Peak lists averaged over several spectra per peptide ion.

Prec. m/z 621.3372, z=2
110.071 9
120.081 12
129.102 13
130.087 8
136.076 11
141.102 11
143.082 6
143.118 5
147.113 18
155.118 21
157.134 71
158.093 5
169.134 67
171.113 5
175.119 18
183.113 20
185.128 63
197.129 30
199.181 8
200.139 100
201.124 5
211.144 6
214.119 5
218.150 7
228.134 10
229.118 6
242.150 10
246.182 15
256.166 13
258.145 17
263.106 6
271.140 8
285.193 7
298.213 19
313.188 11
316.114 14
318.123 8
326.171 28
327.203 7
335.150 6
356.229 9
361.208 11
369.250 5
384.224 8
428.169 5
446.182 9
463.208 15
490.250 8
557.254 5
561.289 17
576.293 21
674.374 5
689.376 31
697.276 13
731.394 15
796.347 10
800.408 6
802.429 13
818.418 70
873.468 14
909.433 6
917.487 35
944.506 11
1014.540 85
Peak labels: 158.09 (y1-NH3), 175.12 (y1), 200.14 (a2), 228.13 (b2), 318.12 (y2-NH3), 326.17 (int PVE), 335.15 (y2), 446.18 (y3-NH3), 463.21 (y3), 576.29 (y4), 689.38 (y5), 800.41 (y6-H2O), 818.42 (y6), 917.49 (y7), 1014.54 (y8)
Best candidate: NIPVELIQC(+57.02)R (99%)
Modifications: carbamidomethylation on C9
Bonds covered: 8 of 9
Source protein: PTS system galactitol-specific EIIB component (gatB, P37188)
Location: 31-40
Order taken from the database: N1-I2

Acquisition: The biological source of the sample is Escherichia coli. Fragmentation was done with HCD.